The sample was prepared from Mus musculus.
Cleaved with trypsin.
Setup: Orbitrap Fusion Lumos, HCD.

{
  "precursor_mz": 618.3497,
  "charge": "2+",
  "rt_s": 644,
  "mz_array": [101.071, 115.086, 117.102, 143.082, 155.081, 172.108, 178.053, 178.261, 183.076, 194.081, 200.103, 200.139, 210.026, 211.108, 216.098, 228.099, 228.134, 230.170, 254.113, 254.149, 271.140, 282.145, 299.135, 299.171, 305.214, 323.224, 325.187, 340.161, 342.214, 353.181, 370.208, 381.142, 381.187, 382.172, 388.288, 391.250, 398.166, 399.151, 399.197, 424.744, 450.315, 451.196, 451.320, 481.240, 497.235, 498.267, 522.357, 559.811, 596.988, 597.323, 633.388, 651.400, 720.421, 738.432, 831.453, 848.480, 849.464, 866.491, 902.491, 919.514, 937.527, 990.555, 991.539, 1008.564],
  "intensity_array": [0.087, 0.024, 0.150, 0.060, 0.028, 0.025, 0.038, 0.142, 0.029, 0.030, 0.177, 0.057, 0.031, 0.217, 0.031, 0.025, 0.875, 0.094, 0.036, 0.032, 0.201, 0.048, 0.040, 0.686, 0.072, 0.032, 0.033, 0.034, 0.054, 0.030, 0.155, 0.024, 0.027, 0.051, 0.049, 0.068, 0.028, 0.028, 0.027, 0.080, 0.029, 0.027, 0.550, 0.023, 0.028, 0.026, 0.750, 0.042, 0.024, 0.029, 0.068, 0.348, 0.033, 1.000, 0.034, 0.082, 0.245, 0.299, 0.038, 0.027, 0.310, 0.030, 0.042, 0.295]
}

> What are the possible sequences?
VQAAQSEAK[TMTpro]
Posterior probability: 99%
Lower-ranked matches: n/a

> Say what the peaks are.
| m/z | ion |
|---|---|
| 101.071 | Q immonium |
| 115.086 | int(AA-CO) |
| 143.082 | int(AA) |
| 172.108 | int(QA-CO) |
| 200.103 | int(QA) |
| 200.139 | a2 |
| 211.108 | b2-NH3 |
| 216.098 | int(QS) |
| 228.134 | b2 |
| 271.140 | int(QAA) |
| 282.145 | b3-NH3 |
| 299.171 | b3 |
| 305.214 | tag ion |
| 342.214 | a4 |
| 353.181 | b4-NH3 |
| 370.208 | b4 |
| 399.197 | int(QAAQ) |
| 424.744 | y5-H2O^2 |
| 451.320 | y1 |
| 481.240 | b5-NH3 |
| 498.267 | b5 |
| 522.357 | y2 |
| 559.811 | y8-H2O^2 |
| 633.388 | y3-H2O |
| 651.400 | y3 |
| 720.421 | y4-H2O |
| 738.432 | y4 |
| 848.480 | y5-H2O |
| 849.464 | y5-NH3 |
| 866.491 | y5 |
| 919.514 | y6-H2O |
| 937.527 | y6 |
| 990.555 | y7-H2O |
| 991.539 | y7-NH3 |
| 1008.564 | y7 |

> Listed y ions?
y1, y2, y3, y4, y5, y6 and y7.

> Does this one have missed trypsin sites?
Zero missed sites.